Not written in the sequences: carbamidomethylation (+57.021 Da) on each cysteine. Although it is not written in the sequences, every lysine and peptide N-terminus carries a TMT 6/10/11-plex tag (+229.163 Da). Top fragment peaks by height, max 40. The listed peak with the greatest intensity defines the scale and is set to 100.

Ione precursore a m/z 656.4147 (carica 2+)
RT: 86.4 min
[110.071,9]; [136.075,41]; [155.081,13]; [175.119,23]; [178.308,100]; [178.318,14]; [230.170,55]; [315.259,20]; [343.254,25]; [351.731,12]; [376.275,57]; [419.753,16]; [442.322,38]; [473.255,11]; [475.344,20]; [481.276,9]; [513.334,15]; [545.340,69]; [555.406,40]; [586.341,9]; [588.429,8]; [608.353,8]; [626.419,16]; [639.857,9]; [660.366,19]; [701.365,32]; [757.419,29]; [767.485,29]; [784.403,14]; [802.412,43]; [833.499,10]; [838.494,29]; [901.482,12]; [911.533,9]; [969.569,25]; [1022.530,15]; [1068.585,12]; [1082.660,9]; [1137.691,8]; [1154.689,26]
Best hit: LVLPDGSILR, probability 0.99
Precursor mass error: +1.8 ppm
Explained intensity: 40%
Bond coverage: 7 of 9
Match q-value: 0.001
Residues the ladder does not order: G6-S7
Peak annotations: 545.340 -> y5 | 230.170 -> cleaved tag | 555.406 -> b3 | 442.322 -> b2 | 767.485 -> b5 | 757.419 -> y7 | 343.254 -> b1 | 969.569 -> y9 | 175.119 -> y1 | 315.259 -> a1 | 660.366 -> y6 | 911.533 -> b7

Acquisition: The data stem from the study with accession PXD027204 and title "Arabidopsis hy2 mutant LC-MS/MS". The sample comes from Arabidopsis thaliana. The sample: strain: Col-4; material: seedlings; genotype: wild type; medium: half-strength Murashige and Skoog, 1% sucrose, agar; fraction: 5. Digestion enzyme: trypsin. Instrument used: Orbitrap Fusion Lumos. Fragmentation used: HCD.